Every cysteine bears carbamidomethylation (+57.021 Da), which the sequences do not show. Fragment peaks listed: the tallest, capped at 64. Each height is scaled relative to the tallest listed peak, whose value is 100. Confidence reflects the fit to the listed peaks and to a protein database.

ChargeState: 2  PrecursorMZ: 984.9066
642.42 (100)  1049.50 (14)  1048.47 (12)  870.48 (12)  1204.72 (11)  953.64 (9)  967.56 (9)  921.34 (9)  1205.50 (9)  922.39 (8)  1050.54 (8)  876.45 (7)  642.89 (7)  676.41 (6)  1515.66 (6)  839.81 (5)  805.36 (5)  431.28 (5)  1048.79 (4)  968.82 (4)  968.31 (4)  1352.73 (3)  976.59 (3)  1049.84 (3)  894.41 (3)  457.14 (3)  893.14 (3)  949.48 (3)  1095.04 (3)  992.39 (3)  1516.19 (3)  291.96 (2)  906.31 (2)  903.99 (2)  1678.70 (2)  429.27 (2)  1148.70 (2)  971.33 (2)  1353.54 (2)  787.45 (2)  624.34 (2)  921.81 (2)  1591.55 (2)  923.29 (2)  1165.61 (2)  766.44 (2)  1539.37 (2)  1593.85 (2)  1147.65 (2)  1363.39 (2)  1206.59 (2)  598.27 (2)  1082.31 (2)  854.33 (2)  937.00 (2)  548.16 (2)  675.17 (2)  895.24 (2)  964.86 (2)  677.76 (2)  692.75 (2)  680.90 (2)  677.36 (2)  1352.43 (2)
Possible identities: {"MCYYM(+15.99)GVGDAESGTAGGVK": "80%", "M(+15.99)CYYMGVGDAESGTAGGVK": "10%"}
Positional isomers that this scan does not fully resolve.
Peak identities, taking the likeliest candidate:
431.28 y(5)
676.41 y(8) +SGT
805.36 y(9) +E
876.45 y(10) +A
1048.47 y(12) +GD
1147.65 y(13) +V
1204.72 y(14) +G
291.96 b(2) +MC
921.34 b(7)
787.45 y(9)-H2O
1591.55 b(15)-H2O
677.36 y(8) isotope

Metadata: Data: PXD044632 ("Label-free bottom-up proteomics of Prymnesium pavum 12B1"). Organism: Prymnesium parvum. Sample details: strain: 12B1; material: lyophilized cell pellet; extract: tryptic peptides (urea/SDS lysate). enzyme=trypsin. MS instrument: Orbitrap Fusion | fragmentation: CID. Fragment tolerance: 0.5 m/z.